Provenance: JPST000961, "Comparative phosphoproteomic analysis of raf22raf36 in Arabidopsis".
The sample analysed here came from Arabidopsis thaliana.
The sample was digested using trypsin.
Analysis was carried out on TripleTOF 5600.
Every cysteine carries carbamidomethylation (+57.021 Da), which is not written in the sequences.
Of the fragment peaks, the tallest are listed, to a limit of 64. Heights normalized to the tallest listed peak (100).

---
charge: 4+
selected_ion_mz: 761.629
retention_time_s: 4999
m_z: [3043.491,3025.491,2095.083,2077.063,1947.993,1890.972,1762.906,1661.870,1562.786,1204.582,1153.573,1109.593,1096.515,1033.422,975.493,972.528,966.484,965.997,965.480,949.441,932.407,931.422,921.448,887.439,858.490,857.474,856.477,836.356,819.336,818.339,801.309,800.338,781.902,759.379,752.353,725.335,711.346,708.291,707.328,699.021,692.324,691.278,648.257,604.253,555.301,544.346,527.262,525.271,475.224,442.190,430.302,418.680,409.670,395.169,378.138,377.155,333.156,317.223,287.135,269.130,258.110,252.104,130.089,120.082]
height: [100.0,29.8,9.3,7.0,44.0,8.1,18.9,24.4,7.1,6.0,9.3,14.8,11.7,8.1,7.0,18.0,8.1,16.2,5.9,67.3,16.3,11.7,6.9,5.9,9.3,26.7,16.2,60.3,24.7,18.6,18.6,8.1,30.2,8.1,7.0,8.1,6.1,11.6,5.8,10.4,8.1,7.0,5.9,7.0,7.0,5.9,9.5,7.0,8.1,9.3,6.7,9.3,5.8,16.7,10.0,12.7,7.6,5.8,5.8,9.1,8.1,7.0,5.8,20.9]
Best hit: QEHPESQIFGQTVTTNHHGELENLGIK
Match probability: 0.99
Matched intensity: 73%
Precursor neutral mass: 3042.487 Da
Residues whose order the peaks leave open: Q1-E2, P4-S6, T14-H17, G19-E22, G25-I26
Marked peaks: [(120.082, "immonium F"), (258.110, "b2"), (287.135, "internal GQT"), (317.223, "y3"), (333.156, "internal FGQ"), (377.155, "b3-H2O"), (378.138, "b3-NH3"), (395.169, "b3"), (409.670, "b7-H2O 2+"), (418.680, "b7 2+"), (430.302, "y4"), (475.224, "b8 2+"), (544.346, "y5"), (555.301, "y10 2+"), (691.278, "b6-NH3"), (699.021, "y19 3+"), (708.291, "b6"), (781.902, "y14 2+"), (818.339, "b7-H2O"), (819.336, "b7-NH3"), (836.356, "b7"), (921.448, "a8"), (931.422, "b8-H2O"), (932.407, "b8-NH3"), (949.441, "b8"), (965.480, "y18-H2O 2+"), (965.997, "y18-NH3 2+"), (966.484, "b26 3+"), (972.528, "y9"), (1096.515, "b9"), (1109.593, "y10"), (1562.786, "y14"), (1661.870, "y15"), (1762.906, "y16"), (1890.972, "y17"), (1947.993, "y18"), (2077.063, "y19-H2O"), (2095.083, "y19"), (3043.491, "parent")]